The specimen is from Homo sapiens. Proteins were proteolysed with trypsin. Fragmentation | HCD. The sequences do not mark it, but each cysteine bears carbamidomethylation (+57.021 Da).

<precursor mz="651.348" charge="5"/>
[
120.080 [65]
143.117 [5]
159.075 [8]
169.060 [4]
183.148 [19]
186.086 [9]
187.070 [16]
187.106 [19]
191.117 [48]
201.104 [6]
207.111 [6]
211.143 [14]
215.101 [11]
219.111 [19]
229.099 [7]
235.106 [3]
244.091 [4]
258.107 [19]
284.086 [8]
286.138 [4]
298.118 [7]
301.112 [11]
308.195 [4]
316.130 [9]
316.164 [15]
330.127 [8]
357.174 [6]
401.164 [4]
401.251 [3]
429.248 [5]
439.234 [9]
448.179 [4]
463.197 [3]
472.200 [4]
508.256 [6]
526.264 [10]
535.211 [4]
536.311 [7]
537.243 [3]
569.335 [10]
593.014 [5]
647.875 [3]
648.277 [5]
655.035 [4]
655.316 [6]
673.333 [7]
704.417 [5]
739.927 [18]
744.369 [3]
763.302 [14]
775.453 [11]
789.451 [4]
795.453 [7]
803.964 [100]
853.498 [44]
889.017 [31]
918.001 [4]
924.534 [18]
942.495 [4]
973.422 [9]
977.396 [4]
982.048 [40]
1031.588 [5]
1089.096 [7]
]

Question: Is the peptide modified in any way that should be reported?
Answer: Negative.

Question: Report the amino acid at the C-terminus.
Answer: Lysine, i.e. K.

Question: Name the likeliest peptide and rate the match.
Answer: AFPLPMSFGQDVDAAVGAALVMLRRHLNQK (prob. 99%)

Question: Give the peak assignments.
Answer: 120.080 immonium F, 159.075 int(DA-CO), 183.148 int(PL-CO), 186.086 int(GQ), 187.070 int(DA), 187.106 int(DV-CO), 191.117 a2, 201.104 int(PM-CO), 207.111 int(SF-CO), 211.143 int(PL), 215.101 int(DV), 219.111 b2, 229.099 int(PM), 235.106 int(SF), 244.091 int(QD), 258.107 int(DAA), 286.138 int(VDA), 298.118 int(PMS-H2O), 301.112 int(GQD), 308.195 int(PLP), 316.130 int(PMS), 316.164 b3, 330.127 int(DVD), 357.174 int(VDAA), 401.164 int(DVDA), 401.251 a4, 429.248 b4, 439.234 int(PLPM), 448.179 int(FGQD), 463.197 int(PMSF), 526.264 int(PLPMS), 536.311 y14^3, 569.335 y15^3, 593.014 y16^3, 647.875 y10^2, 648.277 int(PMSFGQ), 655.035 y18^3, 673.333 int(PLPMSF), 704.417 y11^2, 744.369 b7, 775.453 y13^2, 795.453 y6, 803.964 y14^2, 853.498 y15^2, 889.017 y16^2, 924.534 y17^2, 982.048 y18^2, 1031.588 y19^2, 1089.096 y20^2

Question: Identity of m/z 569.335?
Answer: Identity of m/z 569.335: y15^3 - the last 15 residues (VGAALVMLRRHLNQK), charge 3+.

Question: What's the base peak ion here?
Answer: The peak at m/z 803.964 is assigned to y14^2, which represents the last 14 residues (GAALVMLRRHLNQK), charge 2+.